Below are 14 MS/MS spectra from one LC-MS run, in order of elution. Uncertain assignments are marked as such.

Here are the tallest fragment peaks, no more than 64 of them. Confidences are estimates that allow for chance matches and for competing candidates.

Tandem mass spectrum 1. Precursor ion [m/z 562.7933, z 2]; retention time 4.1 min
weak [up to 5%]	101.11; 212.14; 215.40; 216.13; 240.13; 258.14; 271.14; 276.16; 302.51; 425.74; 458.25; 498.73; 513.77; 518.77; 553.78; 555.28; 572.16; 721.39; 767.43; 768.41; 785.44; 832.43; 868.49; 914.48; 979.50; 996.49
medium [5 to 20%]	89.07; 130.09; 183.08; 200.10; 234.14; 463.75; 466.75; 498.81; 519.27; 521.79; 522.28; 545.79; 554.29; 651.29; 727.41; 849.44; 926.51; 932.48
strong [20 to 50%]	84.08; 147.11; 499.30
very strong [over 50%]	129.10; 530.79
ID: KM[+15.9949]QGM[+15.9949]KLEK (confidence 75%)
Measured neutral mass: 1123.572 Da
Fragment ions:
* 84.08 = imm. K-17
* 101.11 = a1
* 129.10 = y1-18
* 130.09 = y1-17
* 147.11 = y1
* 212.14 = b2-64
* 258.14 = y2-18
* 276.16 = y2
* 553.78 = precursor-18^2
* 554.29 = precursor-17^2
* 721.39 = y6
* 785.44 = b7-64
* 832.43 = y7-17
* 849.44 = b7
* 914.48 = b8-64
* 996.49 = y8

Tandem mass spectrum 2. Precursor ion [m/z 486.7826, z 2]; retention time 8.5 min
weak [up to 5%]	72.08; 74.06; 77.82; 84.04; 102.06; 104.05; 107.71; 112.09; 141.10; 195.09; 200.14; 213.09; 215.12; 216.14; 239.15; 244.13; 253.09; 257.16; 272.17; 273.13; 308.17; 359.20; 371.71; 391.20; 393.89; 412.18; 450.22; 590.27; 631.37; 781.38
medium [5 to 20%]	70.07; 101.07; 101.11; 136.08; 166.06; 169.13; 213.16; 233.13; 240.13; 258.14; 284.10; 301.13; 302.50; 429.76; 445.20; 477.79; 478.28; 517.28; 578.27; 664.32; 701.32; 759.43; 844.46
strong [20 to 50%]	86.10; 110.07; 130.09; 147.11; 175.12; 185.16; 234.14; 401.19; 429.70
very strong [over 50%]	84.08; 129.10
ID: KAQKPWSK (confidence 70%)
Measured neutral mass: 971.551 Da
Fragment ions:
* 70.07 = imm. P
* 84.04 = imm. Q-17
* 84.08 = imm. K-17
* 101.07 = imm. Q
* 101.11 = a1
* 129.10 = y1-18
* 130.09 = y1-17
* 147.11 = y1
* 200.14 = b2
* 216.14 = y2-18
* 234.14 = y2
* 517.28 = y4
* 844.46 = y7

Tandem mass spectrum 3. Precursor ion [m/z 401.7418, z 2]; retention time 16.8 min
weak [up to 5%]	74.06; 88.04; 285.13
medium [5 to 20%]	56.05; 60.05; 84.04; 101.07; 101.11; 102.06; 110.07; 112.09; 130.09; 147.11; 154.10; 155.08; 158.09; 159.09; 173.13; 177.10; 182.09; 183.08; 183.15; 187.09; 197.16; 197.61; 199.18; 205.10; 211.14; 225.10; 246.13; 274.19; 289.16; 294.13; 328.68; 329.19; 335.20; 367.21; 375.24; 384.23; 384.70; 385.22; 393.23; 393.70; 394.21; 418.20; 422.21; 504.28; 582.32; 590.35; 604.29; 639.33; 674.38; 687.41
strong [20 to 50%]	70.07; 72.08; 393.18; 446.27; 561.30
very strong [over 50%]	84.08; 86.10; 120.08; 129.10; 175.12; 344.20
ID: KIDGLTR (confidence 80%)
Measured neutral mass: 801.469 Da
Fragment ions:
* 74.06 = imm. T
* 84.08 = imm. K-17
* 86.10 = imm. L/I
* 88.04 = imm. D
* 101.11 = a1
* 112.09 = imm. R-17
* 158.09 = y1-17
* 175.12 = y1
* 393.23 = precursor-17^2
* 446.27 = y4
* 561.30 = y5
* 674.38 = y6

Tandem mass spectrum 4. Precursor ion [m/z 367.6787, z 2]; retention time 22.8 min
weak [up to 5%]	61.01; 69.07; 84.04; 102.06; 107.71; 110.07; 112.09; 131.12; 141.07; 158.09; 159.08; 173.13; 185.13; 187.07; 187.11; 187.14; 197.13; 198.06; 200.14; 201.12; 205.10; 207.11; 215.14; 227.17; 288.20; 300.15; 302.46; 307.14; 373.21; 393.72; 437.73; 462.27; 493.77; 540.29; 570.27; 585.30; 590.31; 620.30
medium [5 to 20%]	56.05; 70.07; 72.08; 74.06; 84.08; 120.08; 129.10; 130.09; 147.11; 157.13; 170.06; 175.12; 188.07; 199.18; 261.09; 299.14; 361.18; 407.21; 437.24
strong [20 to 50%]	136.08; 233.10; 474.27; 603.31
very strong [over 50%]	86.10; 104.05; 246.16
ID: no confident match
Measured neutral mass: 733.343 Da

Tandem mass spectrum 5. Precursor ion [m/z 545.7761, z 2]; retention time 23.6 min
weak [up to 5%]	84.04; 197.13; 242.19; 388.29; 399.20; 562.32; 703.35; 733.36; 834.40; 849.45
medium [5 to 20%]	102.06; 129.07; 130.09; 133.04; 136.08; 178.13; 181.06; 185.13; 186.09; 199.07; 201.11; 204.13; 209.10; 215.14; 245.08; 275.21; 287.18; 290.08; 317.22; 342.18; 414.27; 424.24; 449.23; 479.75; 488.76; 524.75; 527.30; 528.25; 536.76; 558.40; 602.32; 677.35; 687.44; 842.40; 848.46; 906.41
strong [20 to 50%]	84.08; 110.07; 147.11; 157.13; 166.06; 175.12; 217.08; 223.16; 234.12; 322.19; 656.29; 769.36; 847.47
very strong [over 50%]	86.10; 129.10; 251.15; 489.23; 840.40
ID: LHAITC[+57.0215]GYR (confidence 80%)
Measured neutral mass: 1089.538 Da
Fragment ions:
* 86.10 = imm. L/I
* 110.07 = imm. H
* 133.04 = imm. C(cam)
* 136.08 = imm. Y
* 157.13 = int AI-28
* 175.12 = y1
* 185.13 = int AI
* 197.13 = int IT-18
* 209.10 = int HA
* 215.14 = int IT
* 223.16 = a2
* 251.15 = b2
* 322.19 = b3
* 489.23 = y8^2
* 656.29 = y5
* 769.36 = y6
* 840.40 = y7

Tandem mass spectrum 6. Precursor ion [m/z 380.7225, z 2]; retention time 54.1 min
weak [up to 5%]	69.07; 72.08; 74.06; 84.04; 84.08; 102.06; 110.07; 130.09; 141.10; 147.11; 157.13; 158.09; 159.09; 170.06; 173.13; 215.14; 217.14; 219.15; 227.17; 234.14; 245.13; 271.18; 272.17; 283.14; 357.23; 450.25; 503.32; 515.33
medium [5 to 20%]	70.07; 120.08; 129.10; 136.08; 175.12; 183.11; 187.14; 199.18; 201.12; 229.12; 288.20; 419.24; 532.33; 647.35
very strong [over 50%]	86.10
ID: no peptide assigned
Measured neutral mass: 759.430 Da

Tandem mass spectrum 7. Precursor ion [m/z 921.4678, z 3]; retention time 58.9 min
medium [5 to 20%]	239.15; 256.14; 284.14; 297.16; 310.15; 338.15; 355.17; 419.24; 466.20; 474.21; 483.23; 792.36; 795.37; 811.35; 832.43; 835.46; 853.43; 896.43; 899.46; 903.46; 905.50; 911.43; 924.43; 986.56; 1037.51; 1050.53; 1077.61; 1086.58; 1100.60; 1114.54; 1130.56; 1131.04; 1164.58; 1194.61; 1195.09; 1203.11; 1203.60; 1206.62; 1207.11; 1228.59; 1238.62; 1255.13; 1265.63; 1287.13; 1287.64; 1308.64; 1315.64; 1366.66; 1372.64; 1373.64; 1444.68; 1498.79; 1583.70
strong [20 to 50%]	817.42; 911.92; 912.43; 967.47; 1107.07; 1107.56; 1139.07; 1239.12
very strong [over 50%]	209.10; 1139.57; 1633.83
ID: none found
Measured neutral mass: 2761.382 Da
Some peaks fit a peptide that may have been co-isolated: WPAQPVRPNAQAAGSNFATM[+15.9949]QTPFR (3+), giving b2 284.14, b3 355.17, y3 419.24, b4 483.23, b7 835.46, y7 896.43, y8 967.47, y9 1114.54

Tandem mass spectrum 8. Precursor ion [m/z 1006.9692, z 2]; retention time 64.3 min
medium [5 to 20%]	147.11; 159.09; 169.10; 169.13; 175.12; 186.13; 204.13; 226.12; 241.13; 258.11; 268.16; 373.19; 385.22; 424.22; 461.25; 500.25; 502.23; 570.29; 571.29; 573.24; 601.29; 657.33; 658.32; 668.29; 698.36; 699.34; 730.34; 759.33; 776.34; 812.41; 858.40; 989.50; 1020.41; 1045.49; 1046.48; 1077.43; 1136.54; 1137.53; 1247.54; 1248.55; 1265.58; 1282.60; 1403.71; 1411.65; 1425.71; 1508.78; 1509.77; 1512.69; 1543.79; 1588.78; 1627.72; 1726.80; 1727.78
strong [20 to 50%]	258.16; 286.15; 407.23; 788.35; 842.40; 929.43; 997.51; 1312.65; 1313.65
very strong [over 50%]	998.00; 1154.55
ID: no reliable match
Measured neutral mass: 2011.924 Da

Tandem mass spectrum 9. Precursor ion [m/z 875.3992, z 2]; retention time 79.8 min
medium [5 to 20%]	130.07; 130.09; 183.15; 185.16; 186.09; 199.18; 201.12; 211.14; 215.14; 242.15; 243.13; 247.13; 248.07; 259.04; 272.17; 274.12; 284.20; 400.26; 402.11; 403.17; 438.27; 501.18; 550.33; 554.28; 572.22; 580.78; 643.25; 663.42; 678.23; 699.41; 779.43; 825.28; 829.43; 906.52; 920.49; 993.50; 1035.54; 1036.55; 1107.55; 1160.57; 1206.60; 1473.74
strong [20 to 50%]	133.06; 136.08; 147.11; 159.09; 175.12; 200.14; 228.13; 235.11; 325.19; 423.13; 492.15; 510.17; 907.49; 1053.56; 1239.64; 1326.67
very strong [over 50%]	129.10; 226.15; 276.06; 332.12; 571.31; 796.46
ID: not identified
Measured neutral mass: 1748.784 Da

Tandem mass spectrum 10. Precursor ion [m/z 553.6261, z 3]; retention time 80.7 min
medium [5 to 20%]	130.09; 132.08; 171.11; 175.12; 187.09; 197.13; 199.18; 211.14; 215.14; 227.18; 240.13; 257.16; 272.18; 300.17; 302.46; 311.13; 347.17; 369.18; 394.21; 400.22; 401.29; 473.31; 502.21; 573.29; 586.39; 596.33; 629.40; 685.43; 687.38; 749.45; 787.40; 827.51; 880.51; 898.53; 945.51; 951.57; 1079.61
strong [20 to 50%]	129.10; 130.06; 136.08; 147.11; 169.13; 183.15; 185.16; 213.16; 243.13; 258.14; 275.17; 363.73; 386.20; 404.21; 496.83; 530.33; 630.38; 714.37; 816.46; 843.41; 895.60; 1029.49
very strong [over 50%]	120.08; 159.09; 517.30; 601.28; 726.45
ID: unassigned
Measured neutral mass: 1657.856 Da
Some peaks fit a peptide that may have been co-isolated: LVFAQGAAATPVELLR (3+), giving y1 175.12, b2 213.16, y3 401.29, y4 530.33, y5 629.40, b7 687.38, y6 726.45, y8 898.53

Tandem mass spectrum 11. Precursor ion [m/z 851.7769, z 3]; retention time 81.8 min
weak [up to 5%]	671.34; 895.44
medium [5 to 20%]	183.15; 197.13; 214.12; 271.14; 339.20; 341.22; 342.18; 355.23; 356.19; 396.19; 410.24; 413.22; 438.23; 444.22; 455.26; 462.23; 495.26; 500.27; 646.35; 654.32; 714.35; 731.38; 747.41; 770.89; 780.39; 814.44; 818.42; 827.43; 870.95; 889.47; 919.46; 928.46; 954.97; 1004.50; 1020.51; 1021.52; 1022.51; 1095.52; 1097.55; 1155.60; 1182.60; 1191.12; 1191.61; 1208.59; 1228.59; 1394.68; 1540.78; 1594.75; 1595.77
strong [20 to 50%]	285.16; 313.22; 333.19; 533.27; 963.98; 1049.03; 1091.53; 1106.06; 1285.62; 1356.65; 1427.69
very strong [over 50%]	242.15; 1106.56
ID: unknown
Measured neutral mass: 2552.309 Da

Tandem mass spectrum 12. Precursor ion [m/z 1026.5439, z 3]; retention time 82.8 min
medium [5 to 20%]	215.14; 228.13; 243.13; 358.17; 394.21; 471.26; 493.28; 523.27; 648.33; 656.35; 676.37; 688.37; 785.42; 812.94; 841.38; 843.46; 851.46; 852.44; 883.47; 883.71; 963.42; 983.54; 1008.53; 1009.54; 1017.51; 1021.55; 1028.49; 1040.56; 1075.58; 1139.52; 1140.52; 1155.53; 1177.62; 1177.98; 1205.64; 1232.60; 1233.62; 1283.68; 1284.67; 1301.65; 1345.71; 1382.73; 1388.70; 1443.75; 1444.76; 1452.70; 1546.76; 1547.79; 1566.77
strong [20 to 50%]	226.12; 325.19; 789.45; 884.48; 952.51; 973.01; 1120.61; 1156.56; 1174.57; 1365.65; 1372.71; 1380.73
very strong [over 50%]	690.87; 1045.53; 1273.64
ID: unidentified
Measured neutral mass: 3076.610 Da

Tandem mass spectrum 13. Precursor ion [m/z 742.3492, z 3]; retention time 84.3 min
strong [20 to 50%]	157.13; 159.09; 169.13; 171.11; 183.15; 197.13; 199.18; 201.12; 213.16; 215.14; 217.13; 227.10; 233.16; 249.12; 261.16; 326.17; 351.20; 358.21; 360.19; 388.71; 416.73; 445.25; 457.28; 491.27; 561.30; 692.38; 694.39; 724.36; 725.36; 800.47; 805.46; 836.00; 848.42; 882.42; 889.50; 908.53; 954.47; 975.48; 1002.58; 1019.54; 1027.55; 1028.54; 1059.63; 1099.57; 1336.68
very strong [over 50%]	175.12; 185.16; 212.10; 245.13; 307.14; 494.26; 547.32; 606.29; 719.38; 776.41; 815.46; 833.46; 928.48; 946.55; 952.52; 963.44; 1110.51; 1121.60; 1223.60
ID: unknown
Measured neutral mass: 2224.026 Da
Some peaks fit a peptide that may have been co-isolated: LGPNSGLHIIIFDEIDAIC[+57.0215]K (3+), giving b2 171.11, y2 307.14, y4 491.27, y5 606.29, y6 719.38, b8 776.41, y7 848.42, y8 963.44, b10 1002.58, y9 1110.51, y10 1223.60, y11 1336.68

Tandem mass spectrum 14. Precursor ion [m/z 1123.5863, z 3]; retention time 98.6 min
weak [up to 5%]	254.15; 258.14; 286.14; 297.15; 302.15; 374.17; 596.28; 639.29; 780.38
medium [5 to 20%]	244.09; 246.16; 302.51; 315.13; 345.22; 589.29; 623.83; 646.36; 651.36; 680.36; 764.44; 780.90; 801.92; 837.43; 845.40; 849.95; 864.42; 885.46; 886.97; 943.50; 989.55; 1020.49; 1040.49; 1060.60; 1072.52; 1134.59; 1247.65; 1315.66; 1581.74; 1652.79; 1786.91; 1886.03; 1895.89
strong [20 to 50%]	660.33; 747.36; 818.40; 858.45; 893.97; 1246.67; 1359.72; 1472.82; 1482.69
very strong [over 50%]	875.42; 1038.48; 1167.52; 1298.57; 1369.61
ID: no peptide assigned
Measured neutral mass: 3367.737 Da
Some peaks fit a peptide that may have been co-isolated: ILGVHMIGPAAGELINEAVLAMEYGASAEDVAR (3+), giving y2 246.16, y3 345.22, y5 589.29, b6 651.36, y6 660.33, b7 764.44, y8 818.40, y9 875.42, b10 989.55, y10 1038.48, b11 1060.60, y11 1167.52, y12 1298.57, y13 1369.61, b15 1472.82, y14 1482.69, y16 1652.79, b19 1886.03, y18 1895.89

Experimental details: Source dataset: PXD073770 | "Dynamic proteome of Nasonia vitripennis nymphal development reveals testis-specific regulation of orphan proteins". Organism: Nasonia vitripennis. The digestion used trypsin. Mass spectrometer: Q Exactive HF.